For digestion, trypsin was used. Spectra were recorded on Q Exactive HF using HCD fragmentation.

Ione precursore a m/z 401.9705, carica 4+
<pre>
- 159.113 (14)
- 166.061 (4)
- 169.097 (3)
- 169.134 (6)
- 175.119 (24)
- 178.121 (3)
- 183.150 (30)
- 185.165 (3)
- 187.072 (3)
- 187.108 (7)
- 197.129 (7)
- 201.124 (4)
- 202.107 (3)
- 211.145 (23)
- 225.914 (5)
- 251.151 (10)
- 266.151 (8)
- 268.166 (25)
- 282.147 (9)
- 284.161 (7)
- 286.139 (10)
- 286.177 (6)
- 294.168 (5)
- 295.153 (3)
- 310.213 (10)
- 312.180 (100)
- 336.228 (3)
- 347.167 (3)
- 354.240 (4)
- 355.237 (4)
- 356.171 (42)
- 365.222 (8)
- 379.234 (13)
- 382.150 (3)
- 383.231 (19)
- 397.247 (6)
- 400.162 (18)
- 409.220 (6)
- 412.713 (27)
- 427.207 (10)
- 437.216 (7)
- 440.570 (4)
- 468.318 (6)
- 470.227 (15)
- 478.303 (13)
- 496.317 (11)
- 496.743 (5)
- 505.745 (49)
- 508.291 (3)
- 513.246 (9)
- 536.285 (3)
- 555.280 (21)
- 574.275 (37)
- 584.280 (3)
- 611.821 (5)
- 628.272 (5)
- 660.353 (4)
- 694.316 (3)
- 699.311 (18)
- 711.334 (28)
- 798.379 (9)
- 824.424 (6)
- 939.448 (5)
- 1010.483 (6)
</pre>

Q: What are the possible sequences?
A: VSVPLVADIHFDHR
Probability: 99%

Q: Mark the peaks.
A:
312.180,y(2)
505.745,y(8)++
356.171,y(5)++
574.275,y(4)
183.150,internal-PL-CO
711.334,y(5)
412.713,y(6)++
268.166,b(3)-H2O
175.119,y(1)
211.145,internal-PL
555.280,y(9)++
383.231,b(4)
400.162,internal-HFD
470.227,y(7)++
159.113,a(2)
478.303,b(5)-H2O
496.317,b(5)
310.213,internal-VPL
251.151,internal-IH
286.139,internal-VAD
427.207,y(3)
513.246,internal-DIHF
266.151,internal-SVP-H2O
365.222,b(4)-H2O
187.108,b(2)
437.216,internal-ADIH
197.129,internal-VP
284.161,internal-SVP
286.177,b(3)
397.247,internal-SVPL
468.318,a(5)
169.134,internal-VP-CO
824.424,y(6)
1010.483,y(8)
294.168,y(2)-H2O
939.448,y(7)
496.743,y(8)-H2O++
611.821,y(10)++
355.237,a(4)
440.570,y(11)+++
660.353,y(11)++
295.153,y(2)-NH3
187.072,internal-AD
347.167,y(5)-H2O++
169.097,b(2)-H2O

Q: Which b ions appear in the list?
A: b2, b3, b4 and b5.